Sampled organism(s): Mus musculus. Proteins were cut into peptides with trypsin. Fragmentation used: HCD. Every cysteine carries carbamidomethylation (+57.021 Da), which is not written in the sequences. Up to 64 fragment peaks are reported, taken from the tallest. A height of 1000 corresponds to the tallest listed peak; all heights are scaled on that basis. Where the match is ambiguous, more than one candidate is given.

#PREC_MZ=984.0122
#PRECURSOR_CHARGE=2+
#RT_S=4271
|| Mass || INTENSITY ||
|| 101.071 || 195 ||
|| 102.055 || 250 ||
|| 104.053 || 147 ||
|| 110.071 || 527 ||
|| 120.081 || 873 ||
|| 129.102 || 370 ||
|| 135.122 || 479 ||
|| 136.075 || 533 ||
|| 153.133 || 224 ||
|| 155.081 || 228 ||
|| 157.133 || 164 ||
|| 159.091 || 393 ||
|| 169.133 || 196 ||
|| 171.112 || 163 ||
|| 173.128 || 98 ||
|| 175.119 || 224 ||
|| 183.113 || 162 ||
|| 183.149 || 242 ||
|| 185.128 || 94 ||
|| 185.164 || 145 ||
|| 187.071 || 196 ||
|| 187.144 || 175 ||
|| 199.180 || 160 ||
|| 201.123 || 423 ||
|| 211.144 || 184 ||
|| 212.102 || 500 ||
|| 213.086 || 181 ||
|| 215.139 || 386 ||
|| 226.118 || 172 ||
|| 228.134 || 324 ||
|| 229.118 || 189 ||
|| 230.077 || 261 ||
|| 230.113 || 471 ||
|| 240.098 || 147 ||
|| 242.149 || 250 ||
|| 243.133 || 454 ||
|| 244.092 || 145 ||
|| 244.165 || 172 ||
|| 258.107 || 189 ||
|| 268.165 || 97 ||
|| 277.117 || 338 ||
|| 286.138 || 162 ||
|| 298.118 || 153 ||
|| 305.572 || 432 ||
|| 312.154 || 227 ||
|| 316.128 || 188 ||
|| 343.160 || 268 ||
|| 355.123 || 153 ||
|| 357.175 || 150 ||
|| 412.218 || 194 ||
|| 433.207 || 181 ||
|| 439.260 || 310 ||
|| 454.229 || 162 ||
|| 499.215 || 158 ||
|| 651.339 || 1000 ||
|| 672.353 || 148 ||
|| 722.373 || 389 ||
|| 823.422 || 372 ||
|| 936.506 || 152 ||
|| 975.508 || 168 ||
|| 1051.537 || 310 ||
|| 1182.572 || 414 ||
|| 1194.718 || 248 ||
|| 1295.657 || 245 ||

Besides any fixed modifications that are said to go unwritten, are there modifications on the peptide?
Yes. To report: a heavy SILAC label on K19.

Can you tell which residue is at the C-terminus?
Lysine [K].

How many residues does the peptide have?
19 amino acid residues.

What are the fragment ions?
153.13 = y(1)+ +K[Label:13C(6)] | 439.26 = y(4)+ +SQA | 651.34 = y(6)+ +PD | 722.37 = y(7)+ +A | 823.42 = y(8)+ +T | 936.51 = y(9)+ +I | 1051.54 = y(10)+ +D | 1182.57 = y(11)+ +M | 1295.66 = y(12)+ +I | 230.11 = b(3)+ +GTA | 672.35 = b(7)+ | 135.12 = y(1)-H2O+ | 212.10 = b(3)-H2O+ | 454.23 = b(5)-H2O+ | 499.22 = internal PDSQA | 101.07 = immonium Q | 102.06 = immonium E | 104.05 = immonium M

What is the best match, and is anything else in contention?
GTALESLIMDITAPDSQAK[Label:13C(6)] (almost certain, 99%)

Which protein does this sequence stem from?
Microtubule-actin cross-linking factor 1, isoforms 1/2/3/4 (Macf1, Q9QXZ0), residues 4352 to 4370.

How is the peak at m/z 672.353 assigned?
The ion b(7)+ accounts for m/z 672.353: the first 7 residues (GTALESL), charge 1+.

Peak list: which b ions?
b3 and b7.